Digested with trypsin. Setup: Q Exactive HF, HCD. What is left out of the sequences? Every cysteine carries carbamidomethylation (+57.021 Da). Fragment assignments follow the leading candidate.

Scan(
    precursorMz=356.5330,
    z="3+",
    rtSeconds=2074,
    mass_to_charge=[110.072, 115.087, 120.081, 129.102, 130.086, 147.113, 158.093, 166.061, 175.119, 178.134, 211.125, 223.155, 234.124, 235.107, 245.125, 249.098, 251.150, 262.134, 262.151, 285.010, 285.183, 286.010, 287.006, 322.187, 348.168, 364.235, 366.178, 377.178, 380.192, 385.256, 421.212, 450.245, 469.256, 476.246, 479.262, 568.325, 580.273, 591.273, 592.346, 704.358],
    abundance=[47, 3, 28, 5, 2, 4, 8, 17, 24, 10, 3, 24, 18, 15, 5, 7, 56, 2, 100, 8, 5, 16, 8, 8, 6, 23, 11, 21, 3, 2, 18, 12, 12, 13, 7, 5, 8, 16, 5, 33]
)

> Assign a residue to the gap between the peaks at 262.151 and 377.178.
The match is aspartate (D): gap 115.027, residue mass 115.027.

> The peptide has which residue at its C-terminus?
Residue: arginine (R).

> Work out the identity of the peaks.
175.119 (y1 +R); 262.151 (y2 +S); 377.178 (y3 +D); 476.246 (y4 +V); 591.273 (y5 +D); 704.358 (y6 +L); 421.212 (y7(2+) +H); 364.235 (b3 +ILH); 592.346 (b5 +LD); 158.093 (y1-17); 245.125 (y2-17); 223.155 (internal LH-28); 251.150 (internal LH); 366.178 (internal HLD); 479.262 (internal LHLD); 110.072 (Imm-H)

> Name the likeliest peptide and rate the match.
ILHLDVDSR
Conf.: very high

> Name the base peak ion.
The m/z 262.151 peak is y2, meaning the last 2 residues (SR), charge 1+.